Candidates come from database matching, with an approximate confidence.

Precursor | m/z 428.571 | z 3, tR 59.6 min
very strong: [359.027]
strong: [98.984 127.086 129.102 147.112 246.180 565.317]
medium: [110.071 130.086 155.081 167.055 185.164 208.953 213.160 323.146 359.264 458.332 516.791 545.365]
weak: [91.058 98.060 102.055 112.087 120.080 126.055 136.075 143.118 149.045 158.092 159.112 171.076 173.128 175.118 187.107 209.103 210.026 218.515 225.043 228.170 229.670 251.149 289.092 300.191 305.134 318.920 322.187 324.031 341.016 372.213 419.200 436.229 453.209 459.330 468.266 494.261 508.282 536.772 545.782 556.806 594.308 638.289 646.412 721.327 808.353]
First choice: NAHISDTSVIVK, 99%
Modifications: none | Chemical formula: C55H94N16O19 | Calculated monoisotopic mass: 1282.6881 Da | Bond coverage: 8 of 11 | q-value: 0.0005 | Measured neutral mass: 1282.691 Da | Specificity: one end was not made by the enzyme
Assigned peaks:
147.112: y1
246.180: y2
359.264: y3
458.332: y4
229.670: y4^2
545.365: y5
646.412: y6
323.146: b3
436.229: b4
638.289: b6
129.102: y1-H2O
130.086: y1-NH3
228.170: y2-H2O
305.134: b3-H2O
419.200: b4-NH3
721.327: b7-H2O
808.353: b8-H2O
158.092: a2
300.191: internal-SVI
322.187: internal-AHI
453.209: internal-HISD
110.071: imm(H)

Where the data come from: Species in the dataset: Homo sapiens and Mus musculus. enzyme=trypsin. The instrument in this experiment was Q Exactive.